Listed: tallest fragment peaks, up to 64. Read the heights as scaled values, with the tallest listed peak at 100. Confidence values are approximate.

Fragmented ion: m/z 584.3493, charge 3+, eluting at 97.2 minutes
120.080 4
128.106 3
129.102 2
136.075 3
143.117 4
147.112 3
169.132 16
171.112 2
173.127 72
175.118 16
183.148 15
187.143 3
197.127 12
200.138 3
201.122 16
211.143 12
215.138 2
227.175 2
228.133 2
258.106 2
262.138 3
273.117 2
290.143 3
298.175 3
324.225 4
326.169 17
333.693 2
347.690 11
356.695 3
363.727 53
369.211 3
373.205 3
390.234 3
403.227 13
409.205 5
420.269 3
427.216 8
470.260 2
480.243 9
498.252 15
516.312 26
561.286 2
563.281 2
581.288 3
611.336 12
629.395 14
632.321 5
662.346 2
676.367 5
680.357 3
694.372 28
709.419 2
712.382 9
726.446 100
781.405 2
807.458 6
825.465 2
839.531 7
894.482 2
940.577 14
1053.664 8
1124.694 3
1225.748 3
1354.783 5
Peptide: SIPVETALTLPLLIDR
Estimated probability: 99%
Chemical formula: C80H139N19O24
Calculated mass: 1750.0240 Da
Precursor error: +1.2 ppm
Explained intensity: 78%
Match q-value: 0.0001
Organism: Marchantia polymorpha
Residues whose order the peaks leave open: S1-I2
Annotated peaks: 726.45 y(6) | 173.13 a(2) | 363.73 y(6)++ | 516.31 y(4) | 326.17 internal PVE | 169.13 internal PV-CO | 175.12 y(1) | 201.12 b(2) | 498.25 internal PVETA | 183.15 internal IP-CO | 940.58 y(8) | 629.40 y(5) | 403.23 y(3) | 197.13 internal PV | 611.34 internal PVETAL | 211.14 internal IP | 427.22 internal PVET | 1053.66 y(9) | 839.53 y(7) | 1354.78 y(12) | 324.23 internal LPL | 290.14 y(2) | 1225.75 y(11) | 1124.69 y(10) | 187.14 internal LT-CO | 680.36 b(7)-H2O | 420.27 y(7)++ | 298.18 b(3) | 709.42 y(6)-NH3 | 894.48 b(9)-H2O | 215.14 internal LT | 273.12 y(2)-NH3 | 227.18 internal LL

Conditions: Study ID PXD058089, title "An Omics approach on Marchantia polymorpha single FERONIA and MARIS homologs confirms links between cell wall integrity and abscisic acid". Source species: Marchantia polymorpha. The sample: run type: fraction series; material: thallus with rhizoids; pooled conditions: Tak-1, Tak-2, Mpfer-1, Mpmri-1; extract: strong cation exchange fractionation; fraction: SCX fraction 7. Digestion protease: trypsin. Fragmentation: HCD; instrument: Q Exactive Plus.